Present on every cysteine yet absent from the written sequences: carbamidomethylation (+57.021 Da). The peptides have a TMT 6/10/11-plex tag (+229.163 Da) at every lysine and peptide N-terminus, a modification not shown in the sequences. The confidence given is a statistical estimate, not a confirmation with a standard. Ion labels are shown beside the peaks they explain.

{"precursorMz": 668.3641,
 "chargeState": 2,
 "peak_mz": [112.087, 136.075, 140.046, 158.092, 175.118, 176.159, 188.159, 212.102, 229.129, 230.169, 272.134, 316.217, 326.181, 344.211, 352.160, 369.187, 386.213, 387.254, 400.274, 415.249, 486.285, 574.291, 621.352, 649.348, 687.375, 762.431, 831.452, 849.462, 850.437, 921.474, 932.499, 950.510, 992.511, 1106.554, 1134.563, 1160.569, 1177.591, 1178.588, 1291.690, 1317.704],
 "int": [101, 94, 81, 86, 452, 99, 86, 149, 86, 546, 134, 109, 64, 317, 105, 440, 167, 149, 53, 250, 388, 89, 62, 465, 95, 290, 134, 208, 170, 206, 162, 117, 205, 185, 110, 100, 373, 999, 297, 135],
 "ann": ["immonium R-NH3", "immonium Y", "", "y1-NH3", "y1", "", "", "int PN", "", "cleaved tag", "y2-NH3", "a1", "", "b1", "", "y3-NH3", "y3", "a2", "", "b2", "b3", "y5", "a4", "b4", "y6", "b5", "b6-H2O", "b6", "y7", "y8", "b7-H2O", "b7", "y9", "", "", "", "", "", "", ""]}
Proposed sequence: NAAYLSTPNR (very strong, 99%)
Theoretical neutral mass: 1334.7146 Da; Precursor error: -0.7 ppm; Intensity explained: 67%; Cleavages seen: 8 of 9; From protein: Uncharacterized protein (NEMVEDRAFT_v1g243534, A7S8C3); Location: 99-108; Species: Nematostella vectensis; Observed mass: 1334.714 Da; Order not shown by the fragments: P8-N9

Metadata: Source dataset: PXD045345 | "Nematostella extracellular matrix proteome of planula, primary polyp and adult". Organism of origin: Nematostella vectensis. Sample conditions: material: decellularized mesoglea (extracellular matrix). The peptides result from digestion with trypsin. Spectra were acquired on Q Exactive.